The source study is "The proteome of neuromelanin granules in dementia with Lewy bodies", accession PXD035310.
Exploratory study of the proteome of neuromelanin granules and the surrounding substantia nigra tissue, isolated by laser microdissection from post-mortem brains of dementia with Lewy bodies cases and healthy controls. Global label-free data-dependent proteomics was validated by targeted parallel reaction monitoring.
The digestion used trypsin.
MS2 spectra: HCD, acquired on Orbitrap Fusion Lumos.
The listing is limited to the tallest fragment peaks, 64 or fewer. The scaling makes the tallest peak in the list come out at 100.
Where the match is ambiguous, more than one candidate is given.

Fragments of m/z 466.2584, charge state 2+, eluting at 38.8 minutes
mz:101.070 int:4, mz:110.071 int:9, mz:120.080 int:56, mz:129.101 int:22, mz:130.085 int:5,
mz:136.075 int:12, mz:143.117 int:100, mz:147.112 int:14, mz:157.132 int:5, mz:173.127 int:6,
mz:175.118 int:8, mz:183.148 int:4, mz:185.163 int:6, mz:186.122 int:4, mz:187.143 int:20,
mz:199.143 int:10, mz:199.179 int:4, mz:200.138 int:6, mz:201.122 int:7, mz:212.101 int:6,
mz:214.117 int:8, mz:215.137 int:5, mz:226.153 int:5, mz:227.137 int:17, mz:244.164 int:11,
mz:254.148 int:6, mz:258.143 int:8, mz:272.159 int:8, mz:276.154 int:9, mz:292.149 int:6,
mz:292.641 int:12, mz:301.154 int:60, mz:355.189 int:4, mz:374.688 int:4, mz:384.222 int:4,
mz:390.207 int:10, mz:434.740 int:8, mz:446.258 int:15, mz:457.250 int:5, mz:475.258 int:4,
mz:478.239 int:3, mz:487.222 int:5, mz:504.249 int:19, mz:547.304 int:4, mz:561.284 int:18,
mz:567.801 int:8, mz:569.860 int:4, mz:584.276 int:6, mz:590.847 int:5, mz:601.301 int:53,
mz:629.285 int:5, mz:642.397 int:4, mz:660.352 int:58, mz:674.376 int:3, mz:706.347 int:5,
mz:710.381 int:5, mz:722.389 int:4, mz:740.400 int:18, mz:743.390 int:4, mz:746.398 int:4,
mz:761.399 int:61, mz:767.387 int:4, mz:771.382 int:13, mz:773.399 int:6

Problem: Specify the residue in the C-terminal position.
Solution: Residue: lysine (K).

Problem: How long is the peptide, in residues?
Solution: Number of residues: 8.

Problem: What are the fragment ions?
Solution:
y_1: 147.112
y_2: 276.154
y_4: 446.258
y_5: 561.284
y_6: 660.352
y_7: 761.399
b_2: 272.159
y_1-H2O: 129.101
y_1-NH3: 130.085
y_2-H2O: 258.143
y_7-H2O: 743.390
b_2-H2O: 254.148
b_7-H2O: 767.387
a_1: 143.117
a_2: 244.164
parent-H2O^2+: 457.250

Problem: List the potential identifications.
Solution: (cam)-LTVDGLEK (fairly high, 85%)